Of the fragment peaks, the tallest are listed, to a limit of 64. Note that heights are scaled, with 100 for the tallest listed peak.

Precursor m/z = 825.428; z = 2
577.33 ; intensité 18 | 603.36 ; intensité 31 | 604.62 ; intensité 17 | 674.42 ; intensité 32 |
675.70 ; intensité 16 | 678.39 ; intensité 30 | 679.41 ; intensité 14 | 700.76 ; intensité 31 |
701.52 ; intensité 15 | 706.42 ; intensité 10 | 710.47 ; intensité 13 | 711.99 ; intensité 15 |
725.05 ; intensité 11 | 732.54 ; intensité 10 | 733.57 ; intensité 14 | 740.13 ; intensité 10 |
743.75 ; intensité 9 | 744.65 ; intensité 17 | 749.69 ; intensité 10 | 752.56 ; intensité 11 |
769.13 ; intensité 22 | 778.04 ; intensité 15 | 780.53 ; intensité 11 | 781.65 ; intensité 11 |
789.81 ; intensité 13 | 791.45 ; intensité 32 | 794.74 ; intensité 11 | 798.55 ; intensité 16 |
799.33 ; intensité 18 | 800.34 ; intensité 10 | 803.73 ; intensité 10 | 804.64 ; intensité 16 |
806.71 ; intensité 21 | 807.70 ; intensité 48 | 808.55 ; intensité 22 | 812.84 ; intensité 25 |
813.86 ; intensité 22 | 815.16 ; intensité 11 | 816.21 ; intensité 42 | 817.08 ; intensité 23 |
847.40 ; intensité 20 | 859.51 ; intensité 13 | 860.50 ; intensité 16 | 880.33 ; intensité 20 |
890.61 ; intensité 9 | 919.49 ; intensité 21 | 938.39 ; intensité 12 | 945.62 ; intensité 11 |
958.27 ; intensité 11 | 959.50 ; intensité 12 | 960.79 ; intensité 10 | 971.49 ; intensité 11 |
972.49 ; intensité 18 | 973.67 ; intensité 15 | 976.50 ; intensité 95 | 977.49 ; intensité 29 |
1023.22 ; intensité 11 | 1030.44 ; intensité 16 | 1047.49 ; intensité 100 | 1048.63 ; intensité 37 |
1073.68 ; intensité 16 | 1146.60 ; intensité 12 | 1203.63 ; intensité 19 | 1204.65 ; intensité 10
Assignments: y5 577.33 | b6 603.36 | b7 674.42 | y6 678.39 | y6 13C 679.41 | y14²⁺ 733.57 | y7 791.45 | precursor-H2O²⁺ 816.21 | b9 859.51 | y8 919.49 | y9-NH3 959.50 | b10 972.49 | y9 976.50 | y9 13C 977.49 | y10 1047.49 | y10 13C 1048.63 | y11 1146.60 | y12 1203.63 | y12 13C 1204.65
Best candidate: LADFGVAGQLTNTTNK
Confidence in the match: 99%
Close rivals: none in contention
Mods: none
Chemical formula: C71H116N20O25
Monoisotopic mass: 1648.8420 Da
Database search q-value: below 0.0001
Order not fixed by the main ion series: L1-A2, D3-F4, N12-K16

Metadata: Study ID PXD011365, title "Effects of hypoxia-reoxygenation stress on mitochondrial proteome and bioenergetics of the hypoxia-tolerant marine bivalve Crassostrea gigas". The material is from Magallana gigas. The sample: material: gill mitochondria; extract: phosphoprotein-enriched mitochondrial proteins. Protease: trypsin. Fragments were measured at unit resolution, so match them within 0.5 m/z.